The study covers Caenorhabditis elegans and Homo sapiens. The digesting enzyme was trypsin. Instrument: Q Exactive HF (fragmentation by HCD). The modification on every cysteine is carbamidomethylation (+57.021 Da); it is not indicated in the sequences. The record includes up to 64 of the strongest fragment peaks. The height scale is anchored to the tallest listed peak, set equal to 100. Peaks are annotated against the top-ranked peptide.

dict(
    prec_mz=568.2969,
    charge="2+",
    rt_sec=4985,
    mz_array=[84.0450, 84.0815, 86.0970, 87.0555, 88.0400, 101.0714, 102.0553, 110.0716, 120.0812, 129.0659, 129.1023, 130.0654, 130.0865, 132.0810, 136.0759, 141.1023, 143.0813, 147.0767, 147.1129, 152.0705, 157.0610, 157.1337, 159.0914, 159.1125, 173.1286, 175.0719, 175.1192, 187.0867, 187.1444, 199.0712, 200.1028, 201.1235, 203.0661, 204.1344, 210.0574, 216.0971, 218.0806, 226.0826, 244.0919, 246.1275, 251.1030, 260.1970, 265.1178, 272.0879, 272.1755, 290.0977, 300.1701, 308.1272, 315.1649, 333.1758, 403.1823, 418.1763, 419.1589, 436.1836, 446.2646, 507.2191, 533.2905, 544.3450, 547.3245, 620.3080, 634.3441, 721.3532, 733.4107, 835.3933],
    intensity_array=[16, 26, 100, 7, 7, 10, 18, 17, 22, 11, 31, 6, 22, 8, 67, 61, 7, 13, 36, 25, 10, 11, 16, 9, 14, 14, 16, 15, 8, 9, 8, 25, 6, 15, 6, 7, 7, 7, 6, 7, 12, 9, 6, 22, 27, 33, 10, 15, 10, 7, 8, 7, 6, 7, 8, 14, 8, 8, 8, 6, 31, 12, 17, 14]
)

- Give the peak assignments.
  86.0970: L/I immonium, 147.1129: y1, 290.0977: b3, 129.1023: y1-H2O, 634.3441: y6, 84.0815: K-NH3 immonium, 130.0865: y1-NH3, 272.0879: b3-H2O, 102.0553: E immonium, 733.4107: y7, 84.0450: E-H2O immonium, 204.1344: y2, 175.0719: b2, 147.0767: a2, 157.0610: b2-H2O, 315.1649: y3-H2O, 446.2646: y4, 533.2905: y5, 403.1823: b4, 88.0400: D immonium, 333.1758: y3

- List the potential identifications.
  SSDLVTSLEGK
Conf.: very strong

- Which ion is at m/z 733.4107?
  The peak at m/z 733.4107 comes from y7, that is, the last 7 residues (VTSLEGK), charge 1+.